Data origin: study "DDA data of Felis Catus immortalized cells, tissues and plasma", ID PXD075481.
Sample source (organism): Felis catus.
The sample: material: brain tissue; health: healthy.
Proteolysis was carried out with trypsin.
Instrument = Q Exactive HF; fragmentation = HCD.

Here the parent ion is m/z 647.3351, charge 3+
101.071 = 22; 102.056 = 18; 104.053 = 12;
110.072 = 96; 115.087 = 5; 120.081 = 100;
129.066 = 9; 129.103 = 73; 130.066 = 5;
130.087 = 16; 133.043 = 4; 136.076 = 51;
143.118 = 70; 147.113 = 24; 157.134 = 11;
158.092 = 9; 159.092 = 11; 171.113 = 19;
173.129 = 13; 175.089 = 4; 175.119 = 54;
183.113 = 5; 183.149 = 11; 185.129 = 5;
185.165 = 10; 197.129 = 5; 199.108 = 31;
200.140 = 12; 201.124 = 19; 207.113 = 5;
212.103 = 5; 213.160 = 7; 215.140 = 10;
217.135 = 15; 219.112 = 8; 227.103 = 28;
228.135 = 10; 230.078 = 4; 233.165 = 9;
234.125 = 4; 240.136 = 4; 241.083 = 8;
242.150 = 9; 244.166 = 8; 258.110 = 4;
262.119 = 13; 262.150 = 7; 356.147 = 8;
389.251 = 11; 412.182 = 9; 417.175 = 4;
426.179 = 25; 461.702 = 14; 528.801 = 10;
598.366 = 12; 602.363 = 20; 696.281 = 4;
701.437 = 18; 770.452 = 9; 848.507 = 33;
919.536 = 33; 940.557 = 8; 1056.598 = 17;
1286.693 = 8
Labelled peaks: y1 +R at 175.119, y3 +LT at 389.251, y5 +NV at 602.363, y6 +V at 701.437, y7 +F at 848.507, y8 +A at 919.536, y9 +H at 1056.598, y9++ at 528.801, y11 +TE at 1286.693, b2 +GL at 171.113, y1-NH3 at 158.092, a2 at 143.118, internal VL-CO at 185.165, internal LT-H2O at 197.129, internal PE-CO at 199.108, internal VL at 213.160, internal LT at 215.140, internal AF at 219.112, internal PE at 227.103, internal EQ at 258.110, internal PEE at 356.147, imm Q at 101.071, imm E at 102.056, imm H at 110.072, imm F at 120.081
First choice: GLPEEQTEHAFVNVLTR
ID confidence: near certain, 99%
Also possible: none
Theoretical neutral mass: 1938.9799 Da | Explained intensity: 58% | Backbone bonds with an ion: 9 of 16 | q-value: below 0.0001 | Protein: Fatty acid synthase (FASN, A0ABI7YDG3) | Protein positions: 1677-1693 | Taxon: Felis catus | Observed mass: 1938.983 Da | Order taken from the database: G1-L2, P3-Q6, T7-E8, N13-V14, L15-T16